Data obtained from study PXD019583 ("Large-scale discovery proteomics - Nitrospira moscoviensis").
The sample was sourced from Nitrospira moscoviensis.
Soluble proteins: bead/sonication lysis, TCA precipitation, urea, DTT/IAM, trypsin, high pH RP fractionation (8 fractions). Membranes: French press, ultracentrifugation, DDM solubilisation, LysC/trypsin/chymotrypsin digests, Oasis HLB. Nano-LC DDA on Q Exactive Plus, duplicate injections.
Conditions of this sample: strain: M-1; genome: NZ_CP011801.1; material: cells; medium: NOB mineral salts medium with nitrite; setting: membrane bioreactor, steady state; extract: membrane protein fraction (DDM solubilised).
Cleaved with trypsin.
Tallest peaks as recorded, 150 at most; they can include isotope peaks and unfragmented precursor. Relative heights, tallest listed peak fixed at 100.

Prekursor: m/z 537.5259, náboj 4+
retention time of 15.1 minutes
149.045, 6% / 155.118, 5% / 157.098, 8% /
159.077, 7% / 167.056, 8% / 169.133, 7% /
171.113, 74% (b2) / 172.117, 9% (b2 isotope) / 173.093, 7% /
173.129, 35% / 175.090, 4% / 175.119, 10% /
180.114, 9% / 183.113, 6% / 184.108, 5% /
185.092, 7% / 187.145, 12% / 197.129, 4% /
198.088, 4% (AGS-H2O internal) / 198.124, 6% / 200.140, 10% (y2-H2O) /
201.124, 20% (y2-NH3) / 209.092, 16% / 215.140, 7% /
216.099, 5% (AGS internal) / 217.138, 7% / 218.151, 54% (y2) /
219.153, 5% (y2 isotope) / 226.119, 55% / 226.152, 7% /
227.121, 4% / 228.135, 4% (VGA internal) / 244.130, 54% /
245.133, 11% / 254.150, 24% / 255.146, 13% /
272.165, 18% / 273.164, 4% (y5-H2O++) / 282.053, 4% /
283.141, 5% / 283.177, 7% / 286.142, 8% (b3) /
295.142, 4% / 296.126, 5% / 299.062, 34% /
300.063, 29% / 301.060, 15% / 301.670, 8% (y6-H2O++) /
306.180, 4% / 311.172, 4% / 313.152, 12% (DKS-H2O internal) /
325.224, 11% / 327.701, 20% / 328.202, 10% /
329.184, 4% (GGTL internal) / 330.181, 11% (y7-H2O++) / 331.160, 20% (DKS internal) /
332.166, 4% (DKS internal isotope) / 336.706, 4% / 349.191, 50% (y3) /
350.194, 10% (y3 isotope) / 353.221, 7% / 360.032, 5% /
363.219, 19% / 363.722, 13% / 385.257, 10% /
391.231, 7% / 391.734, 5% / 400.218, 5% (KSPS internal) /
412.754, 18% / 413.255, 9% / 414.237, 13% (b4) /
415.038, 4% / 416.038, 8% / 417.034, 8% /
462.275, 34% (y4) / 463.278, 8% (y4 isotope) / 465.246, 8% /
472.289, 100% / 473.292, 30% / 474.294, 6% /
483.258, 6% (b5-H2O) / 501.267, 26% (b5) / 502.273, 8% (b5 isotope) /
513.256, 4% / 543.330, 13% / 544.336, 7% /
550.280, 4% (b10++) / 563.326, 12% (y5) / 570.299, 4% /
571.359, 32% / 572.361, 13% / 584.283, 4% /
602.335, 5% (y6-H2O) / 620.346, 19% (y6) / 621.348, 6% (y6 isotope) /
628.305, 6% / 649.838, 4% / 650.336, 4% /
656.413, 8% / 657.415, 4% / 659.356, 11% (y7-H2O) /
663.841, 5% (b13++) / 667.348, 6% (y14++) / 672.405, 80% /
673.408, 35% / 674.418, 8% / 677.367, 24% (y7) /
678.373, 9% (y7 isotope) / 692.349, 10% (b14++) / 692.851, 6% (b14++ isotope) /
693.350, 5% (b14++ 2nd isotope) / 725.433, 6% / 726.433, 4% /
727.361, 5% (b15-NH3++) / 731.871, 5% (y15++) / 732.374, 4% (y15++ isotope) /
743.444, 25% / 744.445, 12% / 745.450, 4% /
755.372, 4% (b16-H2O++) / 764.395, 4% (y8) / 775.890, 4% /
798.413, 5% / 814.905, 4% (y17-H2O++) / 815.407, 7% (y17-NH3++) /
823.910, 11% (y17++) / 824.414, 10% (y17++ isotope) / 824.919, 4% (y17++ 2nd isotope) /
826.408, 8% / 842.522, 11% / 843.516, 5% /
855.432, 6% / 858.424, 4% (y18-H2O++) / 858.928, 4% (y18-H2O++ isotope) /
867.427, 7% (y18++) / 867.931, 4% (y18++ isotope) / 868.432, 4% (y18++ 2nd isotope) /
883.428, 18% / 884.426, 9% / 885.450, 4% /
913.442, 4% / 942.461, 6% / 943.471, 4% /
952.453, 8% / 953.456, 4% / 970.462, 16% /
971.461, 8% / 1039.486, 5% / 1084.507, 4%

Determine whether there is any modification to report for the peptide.
None to report.

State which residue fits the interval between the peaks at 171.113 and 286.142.
The distance between the peaks is 115.029, which fits the residue mass of aspartate (D), 115.027.

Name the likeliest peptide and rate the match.
GLDKSPSEERVGAGSGGTLMAK (high, 99%)

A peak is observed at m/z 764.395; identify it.
The ion y8 gives the peak at m/z 764.395; it corresponds to the last 8 residues (SGGTLMAK), charge 1+.

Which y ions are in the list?
y2, y3, y4, y5, y6, y7, y8, y14, y15, y17 and y18.